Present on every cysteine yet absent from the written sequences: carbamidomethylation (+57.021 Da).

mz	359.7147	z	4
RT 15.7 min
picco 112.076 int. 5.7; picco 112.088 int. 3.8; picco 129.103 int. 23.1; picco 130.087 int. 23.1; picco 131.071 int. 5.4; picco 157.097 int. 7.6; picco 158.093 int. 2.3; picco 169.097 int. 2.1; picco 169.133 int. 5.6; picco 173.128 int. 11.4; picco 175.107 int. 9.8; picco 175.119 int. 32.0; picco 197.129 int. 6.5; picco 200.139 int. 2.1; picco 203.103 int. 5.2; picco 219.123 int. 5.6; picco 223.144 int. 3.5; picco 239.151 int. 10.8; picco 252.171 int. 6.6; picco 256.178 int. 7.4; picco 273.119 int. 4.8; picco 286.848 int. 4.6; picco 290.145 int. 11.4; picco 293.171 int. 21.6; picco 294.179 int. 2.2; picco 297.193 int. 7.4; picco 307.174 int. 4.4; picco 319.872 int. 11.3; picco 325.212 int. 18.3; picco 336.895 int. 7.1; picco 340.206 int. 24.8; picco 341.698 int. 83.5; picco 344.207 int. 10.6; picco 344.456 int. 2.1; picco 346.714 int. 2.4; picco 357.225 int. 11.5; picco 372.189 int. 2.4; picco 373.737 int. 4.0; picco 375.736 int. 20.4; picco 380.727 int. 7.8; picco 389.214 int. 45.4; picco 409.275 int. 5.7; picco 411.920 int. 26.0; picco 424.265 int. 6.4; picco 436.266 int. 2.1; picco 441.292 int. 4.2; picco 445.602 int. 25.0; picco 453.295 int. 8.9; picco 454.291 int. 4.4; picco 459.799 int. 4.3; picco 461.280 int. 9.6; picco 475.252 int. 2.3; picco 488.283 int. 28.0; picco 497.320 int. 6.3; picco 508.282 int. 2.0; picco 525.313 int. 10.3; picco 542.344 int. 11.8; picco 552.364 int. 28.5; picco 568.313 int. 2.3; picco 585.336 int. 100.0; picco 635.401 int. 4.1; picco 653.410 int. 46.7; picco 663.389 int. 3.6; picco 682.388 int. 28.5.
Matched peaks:
- 175.119: y1
- 290.145: y2
- 389.214: y3
- 488.283: y4
- 585.336: y5
- 293.171: y5++
- 682.388: y6
- 341.698: y6++
- 411.920: y11+++
- 445.602: y12+++
- 203.103: b2
- 158.093: y1-NH3
- 273.119: y2-NH3
- 372.189: y3-NH3
- 568.313: y5-NH3
- 175.107: a2
- 169.097: internal PA
- 169.133: internal PV-CO
- 197.129: internal PV
- 200.139: internal AK
- 256.178: internal VR
- 294.179: internal PPV
- 297.193: internal PAK
- 357.225: internal TVR
- 424.265: internal VRPA
- 453.295: internal RPAK
- 112.088: immonium R-NH3
Sequence: TTVRPAKPPVVDR, probability 0.99
PTMs: none; Molecular formula: C63H110N20O18; Precursor error: -0.7 ppm; Species: Homo sapiens; Stretches of unproven order: V3-K7

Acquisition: Organism of origin: Homo sapiens. Fragmentation was carried out by HCD.